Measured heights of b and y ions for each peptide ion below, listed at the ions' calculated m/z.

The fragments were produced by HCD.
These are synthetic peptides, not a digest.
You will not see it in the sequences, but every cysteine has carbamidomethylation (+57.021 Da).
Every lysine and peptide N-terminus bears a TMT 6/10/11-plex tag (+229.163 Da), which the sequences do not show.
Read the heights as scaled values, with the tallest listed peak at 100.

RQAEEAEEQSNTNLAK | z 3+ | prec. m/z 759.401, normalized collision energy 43
193.6393 1 b1 2+
257.6686 3 b2 2+
293.1871 4 b3 2+
357.7084 16 b4 2+
376.2757 72 y1
386.2713 12 b1
422.2297 39 b5 2+
447.3128 100 y2
457.7483 20 b6 2+
514.3299 2 b2
522.2696 41 b7 2+
560.3969 32 y3
585.3670 3 b3
586.7909 34 b8 2+
650.8202 19 b9 2+
674.4398 19 y4
694.3362 6 b10 2+
714.4096 8 b4
751.3577 5 b11 2+
775.4875 8 y5
843.4522 13 b5
858.9030 2 b13 2+
889.5305 4 y6
914.4893 6 b6
976.5625 3 y7
1043.5319 11 b7
1172.5745 9 b8
1300.6331 2 b9

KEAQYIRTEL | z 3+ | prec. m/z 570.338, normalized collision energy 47
132.1019 11 y1
294.2177 6 b1 2+
358.7390 24 b2 2+
394.2575 29 b3 2+
458.2868 100 b4 2+
518.2933 11 y4
539.8185 60 b5 2+
596.3605 19 b6 2+
631.3774 11 y5
794.4407 5 y6
915.5664 8 b4
922.4993 9 y7
993.5364 11 y8
1122.5790 6 y9

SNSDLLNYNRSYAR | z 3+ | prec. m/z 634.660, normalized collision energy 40
175.1190 39 y1
246.1561 4 y2
317.2022 6 b1
326.6799 1 y5 2+
383.7014 2 y6 2+
409.2194 5 y3
431.2452 7 b2
465.2330 3 y7 2+
496.2514 14 y4
518.2772 9 b3
522.2545 3 y8 2+
578.7965 3 y9 2+
633.3041 100 b4
635.3386 45 y10 2+
692.8521 2 y11 2+
703.8649 3 b10 2+
736.3680 2 y12 2+
746.3882 36 b5
747.3809 11 b11 2+
793.3895 3 y13 2+
828.9126 3 b12 2+
859.4723 9 b6
864.4312 6 b13 2+
929.4588 1 y7
973.5152 7 b7
1043.5017 2 y8
1156.5858 1 y9

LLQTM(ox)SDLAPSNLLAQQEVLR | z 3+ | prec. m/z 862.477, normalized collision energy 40
175.1190 55 y1
288.2030 16 y2
343.2543 57 b1
387.2714 16 y3
456.3383 55 b2
516.3140 11 y4
584.3969 77 b3
644.3726 18 y5
685.4446 50 b4
772.4312 25 y6
843.4683 93 y7
919.5120 9 b6
956.5524 73 y8
1034.5389 82 b7
1069.6365 18 y9
1147.6230 25 b8
1183.6793 20 y10
1218.6602 30 b9
1270.7114 20 y11
1367.7642 100 y12
1438.8013 14 y13

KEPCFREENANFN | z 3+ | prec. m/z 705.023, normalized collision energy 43
133.0608 100 y1
280.1292 24 y2
294.2177 21 b1 2+
358.7390 56 b2 2+
407.2654 7 b3 2+
487.2807 31 b4 2+
560.8149 16 b5 2+
587.4281 27 b1
638.8655 8 b6 2+
703.3868 4 b7 2+
716.4707 21 b2
767.9080 17 b8 2+
824.9295 36 b9 2+
860.4481 8 b10 2+
917.4695 19 b11 2+
973.5541 2 b4
1397.5903 2 y11

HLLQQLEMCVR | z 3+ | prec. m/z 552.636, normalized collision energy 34
175.1190 15 y1
240.6602 12 b2 2+
274.1874 6 y2
297.2023 26 b3 2+
361.2315 55 b4 2+
367.2291 56 b1
425.2608 62 b5 2+
434.2180 20 y3
480.3132 92 b2
481.8029 11 b6 2+
546.3242 11 b7 2+
565.2585 54 y4
593.3973 100 b3
694.3011 94 y5
721.4558 40 b4
807.3851 64 y6
849.5144 12 b5
935.4437 39 y7
1063.5023 7 y8

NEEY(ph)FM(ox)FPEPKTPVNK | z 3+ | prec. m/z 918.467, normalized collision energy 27
344.2131 6 b1
376.2757 9 y1
473.2557 9 b2
490.3187 4 y2
602.2983 5 b3
621.4027 100 y7 2+
685.9240 3 y8 2+
686.4398 20 y4
734.4504 45 y9 2+
787.4875 8 y5
807.9846 11 y10 2+
845.3280 3 b4
881.5023 3 y11 2+
955.0365 3 y12 2+
983.9567 9 b11 2+
992.3964 5 b5
1034.4806 5 b12 2+
1132.5411 3 b14 2+
1139.4318 5 b6
1141.0726 2 y14 2+
1241.7982 4 y7
1286.5002 9 b7
1512.5956 10 b9

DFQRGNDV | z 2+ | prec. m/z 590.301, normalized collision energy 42
118.0863 9 y1
233.1132 17 y2
345.1971 100 b1
388.7163 34 b4 2+
417.2270 7 b5 2+
474.2485 26 b6 2+
492.2656 76 b2
531.7619 93 b7 2+
560.2787 8 y5
620.3242 71 b3
688.3373 4 y6
835.4057 70 y7

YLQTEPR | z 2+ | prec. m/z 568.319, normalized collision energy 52
175.1190 100 y1
272.1717 97 y2
393.2336 86 b1
401.2143 5 y3
502.2620 6 y4
506.3176 55 b2
630.3206 3 y5
634.3762 31 b3
735.4238 4 b4
743.4046 4 y6

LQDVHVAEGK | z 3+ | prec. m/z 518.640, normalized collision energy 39
343.2543 5 b1
376.2757 7 y1
411.7372 47 b5 2+
433.2972 32 y2
435.2558 4 y6 2+
461.2714 5 b6 2+
471.3128 6 b2
484.7899 1 y7 2+
496.7899 3 b7 2+
562.3398 29 y3
586.3398 100 b3
633.3769 79 y4
685.4082 86 b4
732.4453 31 y5
822.4671 7 b5
869.5042 1 y6

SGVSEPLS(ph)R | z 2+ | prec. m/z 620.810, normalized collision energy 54
175.1190 49 y1
317.2022 48 b1
374.2237 100 b2
473.2921 83 b3
560.3242 58 b4
689.3668 17 b5

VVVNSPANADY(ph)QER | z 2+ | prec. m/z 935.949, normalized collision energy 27
175.1190 51 y1
304.1616 7 y2
329.2386 100 b1
428.3070 91 b2
432.2201 5 y3
527.3754 73 b3
641.4184 58 b4
675.2498 70 y4
728.4504 69 b5
790.2767 6 y5
861.3138 11 y6
975.3568 13 y7
1010.5832 13 b8
1081.6204 8 b9
1143.4467 46 y9
1196.6472 38 b10
1230.4786 22 y10
1344.5216 33 y11
1443.5900 25 y12
1542.6584 28 y13
1696.7781 7 b13

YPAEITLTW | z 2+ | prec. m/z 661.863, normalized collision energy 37
205.0972 20 y1
306.1448 23 y2
393.2336 31 b1
490.2863 2 b2
561.3234 20 b3
690.3660 100 b4
803.4501 36 b5
904.4977 42 b6
1017.5818 6 b7
1118.6295 2 b8

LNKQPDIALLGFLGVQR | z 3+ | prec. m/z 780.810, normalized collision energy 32
175.1190 6 y1
343.2543 4 b1
407.7812 6 b3 2+
457.2972 2 b2
459.2674 6 y4
471.8105 36 b4 2+
572.3515 4 y5
577.8503 100 b6 2+
634.3923 21 b7 2+
669.9109 36 b8 2+
719.4199 4 y6
726.4529 32 b9 2+
776.4413 19 y7
782.9950 17 b10 2+
811.5057 11 b11 2+
885.0399 4 b12 2+
889.5254 11 y8
941.5820 2 b13 2+
942.6136 2 b4
970.0927 2 b14 2+
999.5885 4 y16 2+
1002.6095 4 y9
1073.6466 4 y10
1186.7307 9 y11
1398.8103 2 y13